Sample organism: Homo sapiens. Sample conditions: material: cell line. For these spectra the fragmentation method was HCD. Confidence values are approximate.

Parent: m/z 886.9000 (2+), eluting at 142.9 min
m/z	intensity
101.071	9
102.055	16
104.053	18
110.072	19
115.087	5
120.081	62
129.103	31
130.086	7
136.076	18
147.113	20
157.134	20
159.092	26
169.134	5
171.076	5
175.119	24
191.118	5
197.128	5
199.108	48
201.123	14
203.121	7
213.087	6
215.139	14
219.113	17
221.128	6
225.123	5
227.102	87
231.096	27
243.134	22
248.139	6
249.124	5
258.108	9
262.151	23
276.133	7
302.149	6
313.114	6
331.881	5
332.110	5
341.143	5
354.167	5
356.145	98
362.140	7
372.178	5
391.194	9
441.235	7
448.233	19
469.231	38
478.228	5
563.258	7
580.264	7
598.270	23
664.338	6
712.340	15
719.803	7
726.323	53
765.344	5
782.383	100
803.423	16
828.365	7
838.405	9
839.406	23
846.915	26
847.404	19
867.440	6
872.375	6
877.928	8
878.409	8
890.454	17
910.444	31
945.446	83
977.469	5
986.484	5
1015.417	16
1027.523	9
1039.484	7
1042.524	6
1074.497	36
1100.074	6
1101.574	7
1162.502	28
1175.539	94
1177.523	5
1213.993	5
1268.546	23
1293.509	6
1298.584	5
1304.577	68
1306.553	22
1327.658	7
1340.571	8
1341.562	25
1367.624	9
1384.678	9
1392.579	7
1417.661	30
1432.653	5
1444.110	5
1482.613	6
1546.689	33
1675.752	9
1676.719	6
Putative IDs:
#1 PEELETEYPFFESR [probable, 90%]
Modified residues: none
Molecular formula: C81H113N17O28
Monoisotopic mass: 1771.7941 Da
Error: -4.9 ppm
Bonds covered: 11 of 13
Source protein: Insulin-like growth factor 1 receptor (IGF1R, P08069)
Location: 768-781
Taxon: Homo sapiens
Observed mass: 1771.785 Da
Stretches of unproven order: P9-F11
Peak annotations: 102.055: Imm-E, 120.081: Imm-F, 136.076: Imm-Y, 175.119: y1, 199.108: a2, 213.087: int. ET-H2O, 215.139: int. EL-CO, 225.123: int. EL-H2O, 227.102: b2, 231.096: int. ET, 243.134: int. EL, 262.151: y2, 354.167: int. EEL-H2O, 356.145: b3, 372.178: int. EEL, 391.194: y3, 441.235: a4, 469.231: b4, 580.264: b5-H2O, 598.270: b5, 782.383: y6, 828.365: b7, 945.446: y7, 1074.497: y8, 1175.539: y9, 1304.577: y10, 1417.661: y11, 1675.752: y13